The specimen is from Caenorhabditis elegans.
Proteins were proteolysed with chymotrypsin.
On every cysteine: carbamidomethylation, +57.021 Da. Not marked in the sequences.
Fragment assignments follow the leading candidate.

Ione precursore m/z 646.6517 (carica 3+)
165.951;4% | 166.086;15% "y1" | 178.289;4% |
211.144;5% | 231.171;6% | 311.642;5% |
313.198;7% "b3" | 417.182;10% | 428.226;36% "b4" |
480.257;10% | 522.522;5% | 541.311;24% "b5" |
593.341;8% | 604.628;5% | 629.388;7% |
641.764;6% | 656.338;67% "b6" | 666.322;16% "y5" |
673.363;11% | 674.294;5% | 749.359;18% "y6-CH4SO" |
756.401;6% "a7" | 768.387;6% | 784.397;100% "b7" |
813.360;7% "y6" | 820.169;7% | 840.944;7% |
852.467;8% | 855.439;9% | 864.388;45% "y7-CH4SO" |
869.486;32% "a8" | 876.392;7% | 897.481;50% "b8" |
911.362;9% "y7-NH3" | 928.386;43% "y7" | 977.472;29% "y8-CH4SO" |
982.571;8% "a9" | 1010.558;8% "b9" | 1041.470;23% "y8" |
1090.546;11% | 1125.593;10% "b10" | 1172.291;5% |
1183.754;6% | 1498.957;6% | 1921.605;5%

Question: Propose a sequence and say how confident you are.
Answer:
#1 RGVDLDQLLDM[+15.9949]SREQF: 0.99

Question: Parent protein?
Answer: Small ribosomal subunit protein uS19 (rps-15, Q9XVP0), residues 24 to 39.

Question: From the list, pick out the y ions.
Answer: y1, y5, y6, y7 and y8.

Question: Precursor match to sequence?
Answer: theoretical_mz=646.6510; error=+1.0 ppm.

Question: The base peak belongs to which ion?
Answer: At m/z 784.397: b7, corresponding to the first 7 residues (RGVDLDQ), charge 1+.